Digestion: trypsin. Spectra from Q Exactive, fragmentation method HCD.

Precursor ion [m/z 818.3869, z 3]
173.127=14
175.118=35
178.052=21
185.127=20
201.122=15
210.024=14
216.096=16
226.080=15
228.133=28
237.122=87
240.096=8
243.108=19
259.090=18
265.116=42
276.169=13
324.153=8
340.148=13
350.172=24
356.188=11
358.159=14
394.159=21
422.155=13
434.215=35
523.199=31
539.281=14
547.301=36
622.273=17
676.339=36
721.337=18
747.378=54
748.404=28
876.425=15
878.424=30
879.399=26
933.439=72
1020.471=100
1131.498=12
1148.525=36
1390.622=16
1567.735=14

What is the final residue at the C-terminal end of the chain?
Arginine (R)

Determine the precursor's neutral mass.
2452.139 Da; that is (m/z − 1.00728) times 3.

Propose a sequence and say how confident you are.
TYEEVQSIINQQSGEAEIC[Carbamidomethyl]VR - 0.99

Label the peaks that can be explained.
173.127 (internal SI-CO), 175.118 (y_1+), 201.122 (internal SI), 216.096 (internal QS), 228.133 (internal VQ), 237.122 (a_2+), 243.108 (internal NQ), 259.090 (internal EE), 265.116 (b_2+), 340.148 (internal EEV-H2O), 356.188 (internal INQ), 358.159 (internal EEV), 394.159 (b_3+), 422.155 (internal YEE), 434.215 (y_3+), 523.199 (b_4+), 547.301 (y_4+), 622.273 (b_5+), 676.339 (y_5+), 747.378 (y_6+), 876.425 (y_7+), 933.439 (y_8+), 1020.471 (y_9+), 1131.498 (y_10-NH3+), 1148.525 (y_10+), 1390.622 (y_12+)

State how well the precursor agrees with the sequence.
Expected m/z 818.3919; deviation -6.2 ppm.

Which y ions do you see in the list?
y1, y3, y4, y5, y6, y7, y8, y9, y10 and y12.

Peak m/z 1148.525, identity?
The peak at m/z 1148.525 comes from y_10+, that is, the last 10 residues (QSGEAEICVR), charge 1+.